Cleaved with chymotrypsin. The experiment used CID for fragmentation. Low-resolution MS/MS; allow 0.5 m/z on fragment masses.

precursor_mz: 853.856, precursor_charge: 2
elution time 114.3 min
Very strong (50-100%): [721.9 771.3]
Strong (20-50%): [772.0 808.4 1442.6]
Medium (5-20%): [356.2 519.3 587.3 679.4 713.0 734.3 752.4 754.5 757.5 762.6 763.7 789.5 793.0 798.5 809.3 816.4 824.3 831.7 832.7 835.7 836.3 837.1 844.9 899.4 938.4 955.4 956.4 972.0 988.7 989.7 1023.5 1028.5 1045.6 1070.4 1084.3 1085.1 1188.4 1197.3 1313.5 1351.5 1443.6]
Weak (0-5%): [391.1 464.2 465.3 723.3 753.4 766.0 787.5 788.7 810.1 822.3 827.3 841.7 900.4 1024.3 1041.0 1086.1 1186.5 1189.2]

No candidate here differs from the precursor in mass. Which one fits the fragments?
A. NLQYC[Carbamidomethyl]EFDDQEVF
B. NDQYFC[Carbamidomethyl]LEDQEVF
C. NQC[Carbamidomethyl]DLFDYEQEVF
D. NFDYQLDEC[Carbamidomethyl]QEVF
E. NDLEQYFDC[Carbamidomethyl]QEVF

NLQYC[Carbamidomethyl]EFDDQEVF (A).

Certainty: confident, 99%
Assigned peaks:
b3	356.2
b4	519.3
b5	679.4
y6-18	734.3
y6	752.4
y6+i	753.4
b6	808.4
b6+i	809.3
prec-18(2+)	844.9
y7	899.4
y7+i	900.4
b7-17	938.4
b7	955.4
b7+i	956.4
y8	1028.5
b8	1070.4
y9	1188.4
y9+i	1189.2
b10	1313.5
y10	1351.5
b11	1442.6
b11+i	1443.6